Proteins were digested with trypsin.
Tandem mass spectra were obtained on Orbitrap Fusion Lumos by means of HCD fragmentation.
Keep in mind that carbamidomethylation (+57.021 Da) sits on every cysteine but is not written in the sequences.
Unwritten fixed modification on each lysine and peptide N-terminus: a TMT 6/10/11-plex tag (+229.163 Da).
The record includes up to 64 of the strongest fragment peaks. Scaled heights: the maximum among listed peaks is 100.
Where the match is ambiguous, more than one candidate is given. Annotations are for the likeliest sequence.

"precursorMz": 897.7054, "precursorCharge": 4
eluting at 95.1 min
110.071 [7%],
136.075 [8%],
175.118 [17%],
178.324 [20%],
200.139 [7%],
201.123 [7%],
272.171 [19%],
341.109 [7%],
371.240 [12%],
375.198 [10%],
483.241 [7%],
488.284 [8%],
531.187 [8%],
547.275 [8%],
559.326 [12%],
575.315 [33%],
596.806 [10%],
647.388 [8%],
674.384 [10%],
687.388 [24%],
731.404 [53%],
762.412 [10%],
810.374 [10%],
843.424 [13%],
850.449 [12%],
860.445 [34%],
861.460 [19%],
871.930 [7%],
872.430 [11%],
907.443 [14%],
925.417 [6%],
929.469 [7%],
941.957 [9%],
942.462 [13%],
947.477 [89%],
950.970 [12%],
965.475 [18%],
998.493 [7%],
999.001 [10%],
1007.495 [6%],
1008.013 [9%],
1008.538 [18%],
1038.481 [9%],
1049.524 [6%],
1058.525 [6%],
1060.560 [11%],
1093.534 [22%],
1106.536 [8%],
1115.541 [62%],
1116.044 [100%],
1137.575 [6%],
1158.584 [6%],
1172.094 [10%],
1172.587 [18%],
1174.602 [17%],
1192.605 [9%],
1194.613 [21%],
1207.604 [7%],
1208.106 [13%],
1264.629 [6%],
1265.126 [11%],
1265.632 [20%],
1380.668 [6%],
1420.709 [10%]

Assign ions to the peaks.
175.118 (y1), 375.198 (y3), 488.284 (y4), 575.315 (y5), 674.384 (y6), 731.404 (y7), 860.445 (y8), 947.477 (y9), 1060.560 (y10), 1174.602 (y11), 559.326 (b3), 687.388 (b4), 850.449 (b5), 965.475 (b6), 1093.534 (b7), 1192.605 (b8), 1420.709 (b10), 843.424 (b13²⁺), 871.930 (b14²⁺), 907.443 (b15²⁺), 950.970 (b16²⁺), 1007.495 (b17²⁺), 1115.541 (b19²⁺), 1172.094 (b20²⁺), 1207.604 (b21²⁺), 1264.629 (b22²⁺), 929.469 (y9-H2O), 941.957 (b16-H2O²⁺), 942.462 (b16-NH3²⁺), 998.493 (b17-H2O²⁺), 999.001 (b17-NH3²⁺), 1049.524 (b18-NH3²⁺), 1106.536 (b19-H2O²⁺), 201.123 (internal SL), 110.071 (imm. H), 136.075 (imm. Y), 872.430 (b14²⁺ iso1), 1116.044 (b19²⁺ iso1), 1172.587 (b20²⁺ iso1), 1208.106 (b21²⁺ iso1), 1265.126 (b22²⁺ iso1), 1265.632 (b22²⁺ iso2)

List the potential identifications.
SLEQYDQVLDGAHGASLTDLANLSEGVSLAER (prob. 99%)

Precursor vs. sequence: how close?
Calculated m/z 897.7061 implies an error of -0.8 ppm.